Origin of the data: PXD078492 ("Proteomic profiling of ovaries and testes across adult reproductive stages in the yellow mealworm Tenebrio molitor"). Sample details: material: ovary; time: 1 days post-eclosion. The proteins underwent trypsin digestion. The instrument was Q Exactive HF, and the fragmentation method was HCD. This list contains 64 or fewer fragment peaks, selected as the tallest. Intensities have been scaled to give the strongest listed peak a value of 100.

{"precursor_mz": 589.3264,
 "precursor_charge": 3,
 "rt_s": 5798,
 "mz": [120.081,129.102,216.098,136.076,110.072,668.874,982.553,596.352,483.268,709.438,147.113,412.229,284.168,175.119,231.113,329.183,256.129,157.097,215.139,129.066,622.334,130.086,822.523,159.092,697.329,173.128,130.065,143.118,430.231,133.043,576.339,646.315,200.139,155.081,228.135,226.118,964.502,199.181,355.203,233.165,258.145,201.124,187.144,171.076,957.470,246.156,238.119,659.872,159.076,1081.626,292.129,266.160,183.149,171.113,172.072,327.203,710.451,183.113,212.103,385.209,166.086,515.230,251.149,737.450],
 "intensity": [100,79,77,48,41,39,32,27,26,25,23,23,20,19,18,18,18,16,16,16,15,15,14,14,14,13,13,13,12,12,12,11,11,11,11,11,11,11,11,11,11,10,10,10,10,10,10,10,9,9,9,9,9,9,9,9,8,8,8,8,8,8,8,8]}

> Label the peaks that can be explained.
147.11 y1+, 284.17 y2+, 412.23 y4+, 483.27 y5+, 596.35 y6+, 709.44 y7+, 822.52 y8+, 982.55 y9+, 1081.63 y10+, 668.87 y13++, 216.10 b2+, 329.18 b3+, 430.23 b4+, 129.10 y1-H2O+, 130.09 y1-NH3+, 266.16 y2-H2O+, 659.87 y13-H2O++, 238.12 internal TPG-H2O, 256.13 internal TPG, 258.15 internal GTV, 515.23 internal PGTVC(+57.02), 110.07 imm. H, 133.04 imm. C(cam)

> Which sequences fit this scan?
* TNLTPGTVC(+57.02)ILLAGAHK | almost certain

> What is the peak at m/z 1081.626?
The ion observed at m/z 1081.626 is y10+. It represents the last 10 residues (VCILLAGAHK), charge 1+.

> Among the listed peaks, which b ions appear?
b2, b3 and b4.

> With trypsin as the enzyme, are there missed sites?
Zero.

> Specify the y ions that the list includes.
y1, y2, y4, y5, y6, y7, y8, y9, y10 and y13.